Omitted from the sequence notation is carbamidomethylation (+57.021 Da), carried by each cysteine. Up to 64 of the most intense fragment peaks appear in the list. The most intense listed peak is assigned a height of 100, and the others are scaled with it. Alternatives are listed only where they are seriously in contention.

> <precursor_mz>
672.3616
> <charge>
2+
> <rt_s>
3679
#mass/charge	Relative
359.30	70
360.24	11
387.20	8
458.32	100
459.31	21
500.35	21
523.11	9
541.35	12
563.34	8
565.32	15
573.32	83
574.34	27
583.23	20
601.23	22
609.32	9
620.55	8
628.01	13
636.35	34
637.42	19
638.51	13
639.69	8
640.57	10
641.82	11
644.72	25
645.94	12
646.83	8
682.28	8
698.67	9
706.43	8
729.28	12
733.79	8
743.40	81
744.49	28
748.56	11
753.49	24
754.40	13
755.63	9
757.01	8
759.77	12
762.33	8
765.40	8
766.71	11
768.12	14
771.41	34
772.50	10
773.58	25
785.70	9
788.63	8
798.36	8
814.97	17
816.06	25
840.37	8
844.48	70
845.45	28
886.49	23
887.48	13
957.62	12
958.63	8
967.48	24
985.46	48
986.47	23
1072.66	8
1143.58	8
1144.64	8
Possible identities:
  SLADLTAVDVPSR [almost certain, 99%]
Modifications: none; Molecular formula: C57H98N16O21; Monoisotopic mass: 1342.7092 Da; Cleavages seen: 8 of 12; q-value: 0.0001; From protein: NADH dehydrogenase [ubiquinone] iron-sulfur protein 3, mitochondrial (NDUFS3, A0A8V1A222); Location: 131-143; Precursor neutral mass: 1342.709 Da
Peak identities: 359.30 y3+ | 360.24 y3+ M+1 | 387.20 b4+ | 458.32 y4+ | 459.31 y4+ M+1 | 500.35 b5+ | 563.34 y11-H2O++ | 573.32 y5+ | 574.34 y5+ M+1 | 583.23 b6-H2O+ | 601.23 b6+ | 743.40 y7+ | 744.49 y7+ M+1 | 753.49 b8-H2O+ | 754.40 b8-H2O+ M+1 | 771.41 b8+ | 772.50 b8+ M+1 | 844.48 y8+ | 845.45 y8+ M+1 | 886.49 b9+ | 887.48 b9+ M+1 | 957.62 y9+ | 958.63 y9+ M+1 | 967.48 b10-H2O+ | 985.46 b10+ | 986.47 b10+ M+1 | 1072.66 y10+ | 1143.58 y11+

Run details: This sample is of Gallus gallus origin. Sperm protein content of fertile (fertility above 70%) and subfertile (below 40%) meat-type roosters was compared by label-free GeLC-MS/MS. The aim was to find proteins linked to sperm fertilizing ability. Experimental condition: material: spermatozoa. For digestion, trypsin was used. Note that the instrument was LTQ Orbitrap Velos. Expect fragment mass errors of up to 0.5 m/z.